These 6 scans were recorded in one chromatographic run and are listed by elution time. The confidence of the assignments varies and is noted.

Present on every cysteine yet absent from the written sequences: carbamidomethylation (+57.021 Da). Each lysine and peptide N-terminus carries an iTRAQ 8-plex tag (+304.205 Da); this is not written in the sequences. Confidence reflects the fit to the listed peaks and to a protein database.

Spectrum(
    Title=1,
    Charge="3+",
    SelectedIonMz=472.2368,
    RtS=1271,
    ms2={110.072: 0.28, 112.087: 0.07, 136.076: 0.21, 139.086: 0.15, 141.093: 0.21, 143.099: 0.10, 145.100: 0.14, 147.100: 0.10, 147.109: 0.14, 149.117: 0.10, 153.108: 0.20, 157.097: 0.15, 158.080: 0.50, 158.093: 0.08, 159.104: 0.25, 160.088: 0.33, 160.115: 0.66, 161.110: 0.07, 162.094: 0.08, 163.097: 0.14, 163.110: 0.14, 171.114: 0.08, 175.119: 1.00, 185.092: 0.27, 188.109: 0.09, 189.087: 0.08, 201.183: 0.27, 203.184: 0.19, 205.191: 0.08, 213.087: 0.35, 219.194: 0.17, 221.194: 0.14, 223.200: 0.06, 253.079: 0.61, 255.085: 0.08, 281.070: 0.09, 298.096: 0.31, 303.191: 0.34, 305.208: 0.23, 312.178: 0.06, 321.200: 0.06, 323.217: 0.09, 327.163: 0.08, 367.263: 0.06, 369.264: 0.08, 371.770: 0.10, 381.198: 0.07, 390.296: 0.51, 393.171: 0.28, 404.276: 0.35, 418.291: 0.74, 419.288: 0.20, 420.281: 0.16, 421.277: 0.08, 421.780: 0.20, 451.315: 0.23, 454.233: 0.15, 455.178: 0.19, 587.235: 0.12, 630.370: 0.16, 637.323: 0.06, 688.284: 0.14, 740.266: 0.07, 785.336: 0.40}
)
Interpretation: no peptide assigned
Measured neutral mass: 1413.689 Da

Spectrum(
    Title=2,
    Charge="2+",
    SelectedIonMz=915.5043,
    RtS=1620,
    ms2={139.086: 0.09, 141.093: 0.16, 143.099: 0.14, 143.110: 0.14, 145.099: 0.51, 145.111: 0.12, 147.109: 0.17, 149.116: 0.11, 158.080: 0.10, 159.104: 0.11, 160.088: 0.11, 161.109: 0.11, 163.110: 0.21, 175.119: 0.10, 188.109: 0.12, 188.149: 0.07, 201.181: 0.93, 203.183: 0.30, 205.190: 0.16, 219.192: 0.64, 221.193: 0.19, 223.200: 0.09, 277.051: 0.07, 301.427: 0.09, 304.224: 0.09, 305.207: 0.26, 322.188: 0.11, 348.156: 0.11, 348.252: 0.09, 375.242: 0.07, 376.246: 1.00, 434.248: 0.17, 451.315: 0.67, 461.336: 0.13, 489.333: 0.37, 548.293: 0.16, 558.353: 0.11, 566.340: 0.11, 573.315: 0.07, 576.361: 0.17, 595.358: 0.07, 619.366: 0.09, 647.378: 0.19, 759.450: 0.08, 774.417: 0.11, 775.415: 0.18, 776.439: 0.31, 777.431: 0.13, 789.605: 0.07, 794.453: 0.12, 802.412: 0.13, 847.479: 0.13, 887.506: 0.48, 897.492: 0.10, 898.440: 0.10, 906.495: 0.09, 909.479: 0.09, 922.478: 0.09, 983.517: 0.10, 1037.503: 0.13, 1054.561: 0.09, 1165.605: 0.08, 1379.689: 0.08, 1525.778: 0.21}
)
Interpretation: AISAEASSGSVDK
Match confidence: 90%
Precursor mass error: -2.8 ppm
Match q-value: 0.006
Measured neutral mass: 1828.994 Da
Labelled peaks: a1 = 348.252; b1 = 376.246; y1 = 451.315; a2 = 461.336; b2 = 489.333; b3-H2O = 558.353; y2 = 566.340; b3 = 576.361; b5 = 776.439; b6 = 847.479; parent-H2O^2 = 906.495; y7 = 983.517; y8 = 1054.561; b10 = 1165.605; b12 = 1379.689

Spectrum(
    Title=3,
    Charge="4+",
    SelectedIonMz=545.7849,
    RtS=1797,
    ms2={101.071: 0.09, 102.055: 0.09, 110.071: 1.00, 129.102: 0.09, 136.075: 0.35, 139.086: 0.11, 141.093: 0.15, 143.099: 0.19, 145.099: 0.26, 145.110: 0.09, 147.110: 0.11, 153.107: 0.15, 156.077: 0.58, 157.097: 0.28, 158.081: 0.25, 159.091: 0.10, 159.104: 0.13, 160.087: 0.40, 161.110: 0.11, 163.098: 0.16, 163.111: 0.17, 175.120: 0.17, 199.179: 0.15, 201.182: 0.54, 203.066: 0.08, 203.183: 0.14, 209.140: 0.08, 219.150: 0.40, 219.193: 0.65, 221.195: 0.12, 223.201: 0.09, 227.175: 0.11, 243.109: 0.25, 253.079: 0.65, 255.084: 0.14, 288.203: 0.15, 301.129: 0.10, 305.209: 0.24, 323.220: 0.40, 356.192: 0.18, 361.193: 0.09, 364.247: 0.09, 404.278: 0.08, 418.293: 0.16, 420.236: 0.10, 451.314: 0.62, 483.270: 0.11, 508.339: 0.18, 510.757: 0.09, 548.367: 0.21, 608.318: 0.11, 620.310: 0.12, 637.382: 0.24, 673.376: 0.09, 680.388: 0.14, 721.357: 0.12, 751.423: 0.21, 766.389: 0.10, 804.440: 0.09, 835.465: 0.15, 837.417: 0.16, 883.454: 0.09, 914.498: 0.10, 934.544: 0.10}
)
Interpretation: no peptide assigned
Measured neutral mass: 2179.110 Da

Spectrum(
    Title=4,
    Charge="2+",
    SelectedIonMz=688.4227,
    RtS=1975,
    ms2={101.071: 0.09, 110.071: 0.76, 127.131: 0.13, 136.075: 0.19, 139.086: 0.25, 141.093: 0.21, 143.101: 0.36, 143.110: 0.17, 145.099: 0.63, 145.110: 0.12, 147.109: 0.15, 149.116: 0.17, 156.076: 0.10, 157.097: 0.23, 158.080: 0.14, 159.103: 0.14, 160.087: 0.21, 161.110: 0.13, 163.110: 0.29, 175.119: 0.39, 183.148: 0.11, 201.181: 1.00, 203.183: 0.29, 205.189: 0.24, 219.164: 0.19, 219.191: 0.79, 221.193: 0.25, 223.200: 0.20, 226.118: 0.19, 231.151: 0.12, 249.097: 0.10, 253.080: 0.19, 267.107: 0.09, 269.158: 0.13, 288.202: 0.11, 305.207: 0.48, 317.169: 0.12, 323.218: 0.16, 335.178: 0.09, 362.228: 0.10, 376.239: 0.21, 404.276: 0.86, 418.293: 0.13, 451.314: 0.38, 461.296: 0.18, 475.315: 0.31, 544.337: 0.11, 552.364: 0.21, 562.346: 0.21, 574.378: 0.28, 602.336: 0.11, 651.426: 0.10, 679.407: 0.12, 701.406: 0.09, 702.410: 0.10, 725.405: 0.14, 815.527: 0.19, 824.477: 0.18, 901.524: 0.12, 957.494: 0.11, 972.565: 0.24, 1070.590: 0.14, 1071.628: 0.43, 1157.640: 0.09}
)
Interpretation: VASYVTK
Match confidence: 80%
Measured neutral mass: 1374.831 Da
Labelled peaks: Imm-Y = 136.075; b1 = 404.276; y1 = 451.314; b2 = 475.315; b3-H2O = 544.337; y2 = 552.364; b3 = 562.346; y3 = 651.426; parent-H2O^2 = 679.407; b4 = 725.405; b5 = 824.477; y5 = 901.524; y6 = 972.565

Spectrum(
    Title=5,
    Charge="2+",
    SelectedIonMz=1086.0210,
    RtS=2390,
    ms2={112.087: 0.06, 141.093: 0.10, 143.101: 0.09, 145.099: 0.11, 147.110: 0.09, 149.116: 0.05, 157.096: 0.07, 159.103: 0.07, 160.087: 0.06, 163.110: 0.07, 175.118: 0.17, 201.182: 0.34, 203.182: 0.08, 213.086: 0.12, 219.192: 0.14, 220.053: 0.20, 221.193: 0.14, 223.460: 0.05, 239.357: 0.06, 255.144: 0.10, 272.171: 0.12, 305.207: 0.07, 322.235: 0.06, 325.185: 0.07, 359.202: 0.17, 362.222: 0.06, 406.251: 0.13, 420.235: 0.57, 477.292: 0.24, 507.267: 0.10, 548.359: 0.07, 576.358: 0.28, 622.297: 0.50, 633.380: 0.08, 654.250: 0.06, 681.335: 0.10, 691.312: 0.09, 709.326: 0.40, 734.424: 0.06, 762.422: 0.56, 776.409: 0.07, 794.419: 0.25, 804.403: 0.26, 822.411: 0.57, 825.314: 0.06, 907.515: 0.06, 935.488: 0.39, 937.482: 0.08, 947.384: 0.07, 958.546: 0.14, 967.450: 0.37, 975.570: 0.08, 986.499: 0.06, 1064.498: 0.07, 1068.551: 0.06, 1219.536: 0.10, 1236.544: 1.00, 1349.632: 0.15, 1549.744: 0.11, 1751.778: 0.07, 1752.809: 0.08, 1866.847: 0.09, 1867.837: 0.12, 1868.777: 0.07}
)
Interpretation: DSDSLIPGDASSFSESPR
Match confidence: 99%
Precursor mass error: -2.7 ppm
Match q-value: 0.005
Measured neutral mass: 2170.027 Da
Labelled peaks: Imm-R-NH3 = 112.087; y1 = 175.118; y2-NH3 = 255.144; y2 = 272.171; y3 = 359.202; b1 = 420.235; b2 = 507.267; b3 = 622.297; a4 = 681.335; b4-H2O = 691.312; b4 = 709.326; a5 = 794.419; b5-H2O = 804.403; b5 = 822.411; b6 = 935.488; y9 = 967.450; y12-NH3 = 1219.536; y12 = 1236.544; y13 = 1349.632; y15 = 1549.744; y17 = 1751.778

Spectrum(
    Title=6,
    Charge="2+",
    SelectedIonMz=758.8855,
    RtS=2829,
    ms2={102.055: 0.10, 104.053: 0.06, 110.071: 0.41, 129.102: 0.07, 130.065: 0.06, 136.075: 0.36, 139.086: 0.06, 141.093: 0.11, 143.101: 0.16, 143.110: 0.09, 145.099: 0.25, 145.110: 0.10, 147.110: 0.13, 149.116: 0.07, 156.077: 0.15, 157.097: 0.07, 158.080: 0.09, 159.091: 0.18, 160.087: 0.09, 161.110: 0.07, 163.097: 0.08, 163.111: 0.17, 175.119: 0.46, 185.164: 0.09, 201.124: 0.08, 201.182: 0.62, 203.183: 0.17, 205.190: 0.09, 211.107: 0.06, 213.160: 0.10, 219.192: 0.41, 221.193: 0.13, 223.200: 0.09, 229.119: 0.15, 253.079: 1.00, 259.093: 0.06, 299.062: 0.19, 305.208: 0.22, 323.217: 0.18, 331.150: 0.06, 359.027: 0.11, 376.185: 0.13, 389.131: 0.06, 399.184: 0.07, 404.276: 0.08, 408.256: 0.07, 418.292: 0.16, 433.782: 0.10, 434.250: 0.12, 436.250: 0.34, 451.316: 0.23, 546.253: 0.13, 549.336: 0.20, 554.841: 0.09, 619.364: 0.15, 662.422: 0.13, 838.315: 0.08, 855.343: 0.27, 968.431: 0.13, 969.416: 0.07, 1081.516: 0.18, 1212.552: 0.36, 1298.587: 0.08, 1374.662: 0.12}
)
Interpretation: MLLPMCYER
Match confidence: 55%
Measured neutral mass: 1515.756 Da
Labelled peaks: Imm-E = 102.055; Imm-M = 104.053; Imm-Y = 136.075; y1 = 175.119; internal PMC = 389.131; a1 = 408.256; b1 = 436.250; b2 = 549.336; b3 = 662.422; y6-NH3 = 838.315; y6 = 855.343; y7 = 968.431; y8 = 1081.516

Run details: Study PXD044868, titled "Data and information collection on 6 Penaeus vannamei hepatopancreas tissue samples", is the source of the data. The sample originates from Penaeus vannamei. Experimental condition: material: hepatopancreas; treatment: white spot syndrome virus infection; time: 12 h post infection. The proteins underwent trypsin digestion. The instrument used was Q Exactive HF.